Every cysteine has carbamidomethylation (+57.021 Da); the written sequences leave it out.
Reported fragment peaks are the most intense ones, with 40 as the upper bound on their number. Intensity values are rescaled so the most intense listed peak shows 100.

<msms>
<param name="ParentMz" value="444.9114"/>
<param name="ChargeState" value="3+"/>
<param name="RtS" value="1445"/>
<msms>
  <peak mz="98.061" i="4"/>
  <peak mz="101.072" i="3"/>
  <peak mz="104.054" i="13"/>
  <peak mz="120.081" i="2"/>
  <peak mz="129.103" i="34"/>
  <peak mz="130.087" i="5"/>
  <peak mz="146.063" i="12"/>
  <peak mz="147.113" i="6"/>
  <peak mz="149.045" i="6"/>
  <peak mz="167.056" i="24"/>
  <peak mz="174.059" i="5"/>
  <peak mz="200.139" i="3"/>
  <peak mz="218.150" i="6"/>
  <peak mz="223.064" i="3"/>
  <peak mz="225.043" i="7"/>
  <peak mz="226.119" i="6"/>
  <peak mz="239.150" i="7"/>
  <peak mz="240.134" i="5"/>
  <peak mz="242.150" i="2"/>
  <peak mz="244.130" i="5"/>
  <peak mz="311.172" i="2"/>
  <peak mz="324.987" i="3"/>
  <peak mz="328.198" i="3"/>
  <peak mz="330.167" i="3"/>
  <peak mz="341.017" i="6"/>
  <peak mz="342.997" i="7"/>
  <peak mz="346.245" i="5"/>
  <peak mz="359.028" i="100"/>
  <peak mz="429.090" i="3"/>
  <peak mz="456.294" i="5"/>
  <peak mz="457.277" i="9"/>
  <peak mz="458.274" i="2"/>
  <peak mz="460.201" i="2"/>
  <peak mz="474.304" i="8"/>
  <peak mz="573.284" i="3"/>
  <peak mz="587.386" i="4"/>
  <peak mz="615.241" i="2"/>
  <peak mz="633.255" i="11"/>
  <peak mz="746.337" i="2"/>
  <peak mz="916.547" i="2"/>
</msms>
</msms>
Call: (ac)-MDKTDLIQKAK
How sure: 99%
Modified residues: acetylation on the N-terminus
Chemical formula: C57H101N15O19S
Cleavages seen: 8 of 10
Residues the ladder does not order: D2-K3, T4-D5
Peak annotations: 147.113 y1; 218.150 y2; 346.245 y3; 474.304 y4; 587.386 y5; 916.547 y8; 174.059 b1; 633.255 b5; 746.337 b6; 129.103 y1-H2O; 130.087 y1-NH3; 200.139 y2-H2O; 456.294 y4-H2O; 457.277 y4-NH3; 615.241 b5-H2O; 146.063 a1; 328.198 internal QKA; 330.167 internal TDL; 460.201 internal DKTD; 101.072 Imm-Q; 104.054 Imm-M

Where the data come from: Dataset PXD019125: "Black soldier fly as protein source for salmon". Taxonomy: Salmo salar. Skin mucus soluble protein (20 µg in PBS, pH 8 with ammonium bicarbonate) digested with trypsin overnight; nanoLC (Ultimate 3000) coupled to Q Exactive LC-MS/MS; MaxQuant label-free (MaxLFQ) quantification against salmon proteome. Recorded for this sample: material: skin mucus; time: 7 weeks of feeding. Enzymatic digestion was performed using trypsin. Mass spectrometer Q Exactive, fragmentation HCD.